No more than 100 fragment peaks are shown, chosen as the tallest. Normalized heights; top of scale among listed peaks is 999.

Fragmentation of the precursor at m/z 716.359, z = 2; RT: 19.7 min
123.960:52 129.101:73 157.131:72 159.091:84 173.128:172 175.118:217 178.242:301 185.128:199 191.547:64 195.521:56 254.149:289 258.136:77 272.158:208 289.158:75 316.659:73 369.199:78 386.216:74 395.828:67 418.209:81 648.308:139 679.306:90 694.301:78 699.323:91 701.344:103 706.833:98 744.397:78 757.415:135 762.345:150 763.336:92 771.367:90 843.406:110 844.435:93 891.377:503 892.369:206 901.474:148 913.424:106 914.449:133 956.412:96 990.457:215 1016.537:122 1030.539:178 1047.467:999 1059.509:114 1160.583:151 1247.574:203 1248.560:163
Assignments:
| m/z | ion |
|---|---|
| 175.118 | y1 +R |
| 289.158 | y2 +N |
| 418.209 | y3 +E |
| 762.345 | y6 +NTE |
| 891.377 | y7 +E |
| 990.457 | y8 +V |
| 1047.467 | y9 +G |
| 1247.574 | y11 +SI |
| 185.128 | b2 +LA |
| 272.158 | b3 +S |
| 254.149 | b3-H2O |
| 157.131 | a2 |
Peptide call: LASIGVENTEENR
P(correct): 99%
Chemical formula: C58H98N18O24
Calculated monoisotopic mass: 1430.7001 Da
Bonds covered: 9 of 12
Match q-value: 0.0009
Observed mass: 1430.703 Da

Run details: Organism(s): Pyropia haitanensis. The sample: material: thalli; treatment: hydrated (control). The enzyme used for digestion was trypsin. Instrument = Orbitrap Fusion Lumos; fragmentation = HCD.